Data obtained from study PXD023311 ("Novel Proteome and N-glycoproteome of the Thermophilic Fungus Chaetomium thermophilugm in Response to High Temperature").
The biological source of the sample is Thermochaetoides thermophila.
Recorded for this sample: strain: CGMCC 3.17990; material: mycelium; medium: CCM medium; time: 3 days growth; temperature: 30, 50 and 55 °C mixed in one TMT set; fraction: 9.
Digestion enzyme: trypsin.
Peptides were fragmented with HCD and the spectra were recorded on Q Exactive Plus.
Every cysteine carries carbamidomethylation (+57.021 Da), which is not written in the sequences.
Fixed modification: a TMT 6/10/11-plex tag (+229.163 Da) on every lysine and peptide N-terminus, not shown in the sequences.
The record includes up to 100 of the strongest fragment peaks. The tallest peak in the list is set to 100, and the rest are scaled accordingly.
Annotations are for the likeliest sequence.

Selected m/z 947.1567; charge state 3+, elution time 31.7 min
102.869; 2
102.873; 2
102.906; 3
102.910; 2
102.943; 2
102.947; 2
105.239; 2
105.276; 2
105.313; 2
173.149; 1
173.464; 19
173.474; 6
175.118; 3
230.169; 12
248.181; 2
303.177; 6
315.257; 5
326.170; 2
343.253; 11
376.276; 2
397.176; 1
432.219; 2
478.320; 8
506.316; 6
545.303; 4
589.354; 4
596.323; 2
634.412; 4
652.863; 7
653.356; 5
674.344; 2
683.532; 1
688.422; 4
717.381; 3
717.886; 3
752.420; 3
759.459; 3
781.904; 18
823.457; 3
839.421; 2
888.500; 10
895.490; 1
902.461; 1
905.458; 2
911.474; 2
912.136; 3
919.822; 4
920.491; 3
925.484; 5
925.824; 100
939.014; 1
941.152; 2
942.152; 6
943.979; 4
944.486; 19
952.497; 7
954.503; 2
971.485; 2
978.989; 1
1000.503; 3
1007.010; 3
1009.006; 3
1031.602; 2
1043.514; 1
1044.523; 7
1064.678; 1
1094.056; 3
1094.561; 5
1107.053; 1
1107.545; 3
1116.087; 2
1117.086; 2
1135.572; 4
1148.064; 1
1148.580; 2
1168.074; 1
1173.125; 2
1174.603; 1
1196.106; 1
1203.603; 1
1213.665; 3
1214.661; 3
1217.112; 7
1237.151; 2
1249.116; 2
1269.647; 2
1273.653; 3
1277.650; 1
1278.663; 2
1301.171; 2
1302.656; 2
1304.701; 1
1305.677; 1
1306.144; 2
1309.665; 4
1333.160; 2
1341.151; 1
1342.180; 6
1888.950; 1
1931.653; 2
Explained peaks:
ion	m/z
y1	175.118
y3	303.177
y4	432.219
y5	545.303
y6	674.344
y7	1031.602
y8++	596.323
y9++	652.863
y10++	717.381
y11++	781.904
y12++	839.421
y14++	944.486
y15++	1009.006
y16++	1044.523
y17++	1094.056
y19++	1249.116
b1	343.253
b2	506.316
b3	653.356
b4	752.420
b5	823.457
b6	952.497
b9	1277.650
y8-NH3	1174.603
y15-NH3++	1000.503
y19-CH4SO++	1217.112
b3-CH4SO	589.354
b4-CH4SO	688.422
b5-CH4SO	759.459
b6-CH4SO	888.500
b9-CH4SO	1213.665
b16-NH3++	1196.106
a1	315.257
a2	478.320
prec-CH4SO+++	925.824
prec-H2O+++	941.152
internal-PLD	326.170
whole tag	230.169
y10++ 13C	717.886
y17++ 13C	1094.561
b9-CH4SO 13C	1214.661
b9 13C	1278.663
Best match: LYM(ox)VAEPLDEELCKEIEAGR
Probability: 99%
Not ruled out: -
Formula: C118[13C]8H205N27[15N]2O40S2
Calculated mass: 2838.4549 Da
Share of listed intensity explained: 67%
Bonds covered: 17 of 19
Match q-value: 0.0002
Protein: Elongation factor 2 (CTHT_0033570, G0S5T7)
Position in protein: 588-607
Organism: Chaetomium thermophilum
Neutral mass: 2838.448 Da